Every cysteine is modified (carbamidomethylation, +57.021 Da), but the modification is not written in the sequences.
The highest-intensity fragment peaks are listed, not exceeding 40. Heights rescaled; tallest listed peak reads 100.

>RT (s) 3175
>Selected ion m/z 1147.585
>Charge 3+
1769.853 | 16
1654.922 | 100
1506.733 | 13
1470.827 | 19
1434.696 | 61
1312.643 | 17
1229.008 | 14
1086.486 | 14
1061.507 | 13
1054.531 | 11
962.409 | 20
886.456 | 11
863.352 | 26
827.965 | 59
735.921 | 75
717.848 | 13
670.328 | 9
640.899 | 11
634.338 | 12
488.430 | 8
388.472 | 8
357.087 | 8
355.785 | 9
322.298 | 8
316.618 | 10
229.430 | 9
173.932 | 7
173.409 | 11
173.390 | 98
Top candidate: SAPACSADNLVATVQDSVPSPPDGASLFALITLR, 60%
Observed mass: 3439.733 Da
Annotated peaks: [(1470.827, "y14"), (735.921, "y14^2"), (1654.922, "y16"), (827.965, "y16^2"), (1086.486, "b11")]

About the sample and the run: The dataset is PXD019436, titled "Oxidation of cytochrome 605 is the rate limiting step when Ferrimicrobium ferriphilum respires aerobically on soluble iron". The material is from Ferrimicrobium acidiphilum DSM 19497. Cleaved with trypsin. For these measurements the instrument was Orbitrap Fusion and fragmentation was done by HCD.